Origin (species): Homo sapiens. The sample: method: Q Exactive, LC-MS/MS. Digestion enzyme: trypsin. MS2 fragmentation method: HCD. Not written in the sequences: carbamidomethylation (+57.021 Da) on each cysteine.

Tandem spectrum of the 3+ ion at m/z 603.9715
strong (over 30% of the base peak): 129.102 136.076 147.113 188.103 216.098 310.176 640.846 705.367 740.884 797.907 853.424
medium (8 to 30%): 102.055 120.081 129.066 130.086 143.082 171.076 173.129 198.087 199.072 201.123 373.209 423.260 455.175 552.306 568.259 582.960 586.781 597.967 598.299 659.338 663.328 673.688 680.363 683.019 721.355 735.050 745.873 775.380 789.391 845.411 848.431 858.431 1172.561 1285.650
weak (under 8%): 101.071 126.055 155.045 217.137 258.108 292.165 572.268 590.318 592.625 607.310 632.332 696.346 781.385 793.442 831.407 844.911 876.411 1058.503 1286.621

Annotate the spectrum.
y1 (147.113); y2 (310.176); y3 (423.260); y4 (552.306); y5 (680.363); y6 (793.442); y9²⁺ (590.318); y10²⁺ (640.846); y11²⁺ (705.367); y12²⁺ (740.884); y13²⁺ (797.907); y14²⁺ (848.431); b2 (216.098); y1-H2O (129.102); y1-NH3 (130.086); y2-H2O (292.165); y5-NH3 (663.328); y10-NH3²⁺ (632.332); y13-NH3²⁺ (789.391); b2-H2O (198.087); b2-NH3 (199.072); a2 (188.103); precursor-H2O³⁺ (597.967); precursor-NH3³⁺ (598.299); int(QE) (258.108); immonium Q (101.071); immonium E (102.055); immonium Y (136.076)

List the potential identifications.
* NTNAETRETLQELYK 99%

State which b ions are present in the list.
b2.

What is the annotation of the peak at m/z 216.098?
mz=216.098; ion=b2; description=the first 2 residues (NT), charge 1+